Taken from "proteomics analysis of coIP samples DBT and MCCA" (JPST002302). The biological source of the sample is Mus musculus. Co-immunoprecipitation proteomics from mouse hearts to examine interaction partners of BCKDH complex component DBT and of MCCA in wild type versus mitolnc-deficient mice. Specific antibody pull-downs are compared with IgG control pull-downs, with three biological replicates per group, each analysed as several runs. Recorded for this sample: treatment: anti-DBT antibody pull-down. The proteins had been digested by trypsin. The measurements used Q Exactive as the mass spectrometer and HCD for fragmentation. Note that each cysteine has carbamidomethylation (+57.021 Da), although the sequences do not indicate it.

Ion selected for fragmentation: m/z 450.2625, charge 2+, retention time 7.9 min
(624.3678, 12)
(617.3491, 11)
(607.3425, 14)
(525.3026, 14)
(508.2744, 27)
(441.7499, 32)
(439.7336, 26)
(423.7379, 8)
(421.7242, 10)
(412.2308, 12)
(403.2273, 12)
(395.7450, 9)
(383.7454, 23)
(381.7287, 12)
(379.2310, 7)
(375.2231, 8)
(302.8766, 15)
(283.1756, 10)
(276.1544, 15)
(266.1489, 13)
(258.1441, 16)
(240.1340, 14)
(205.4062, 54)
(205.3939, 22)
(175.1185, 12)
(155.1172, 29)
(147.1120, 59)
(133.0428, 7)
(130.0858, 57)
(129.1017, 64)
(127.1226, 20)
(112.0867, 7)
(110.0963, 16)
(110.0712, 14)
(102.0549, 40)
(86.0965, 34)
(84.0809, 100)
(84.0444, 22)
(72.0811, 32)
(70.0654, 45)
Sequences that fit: {"[Delta:H(2)C(2)]-KQLEVEK": "90%"}
Monoisotopic mass: 898.5124 Da
Bond coverage: 5 of 6
Protein match: Myosin-6 (Myh6, Q02566)
Position in protein: 1533-1539
Protein's organism: Mus musculus
Order not fixed by the main ion series: L3-E4
Ions assigned: 72.0811 [imm V]; 84.0444 [imm E-H2O]; 84.0809 [imm K-NH3]; 86.0965 [imm L/I]; 102.0549 [imm E]; 127.1226 [a1]; 129.1017 [y1-H2O]; 130.0858 [y1-NH3]; 147.1120 [y1]; 155.1172 [b1]; 258.1441 [y2-H2O]; 266.1489 [b2-NH3]; 276.1544 [y2]; 283.1756 [b2]; 375.2231 [y3]; 379.2310 [b3-NH3]; 441.7499 [precursor-NH3++]; 508.2744 [b4-NH3]; 525.3026 [b4]; 607.3425 [b5-NH3]; 617.3491 [y5]; 624.3678 [b5]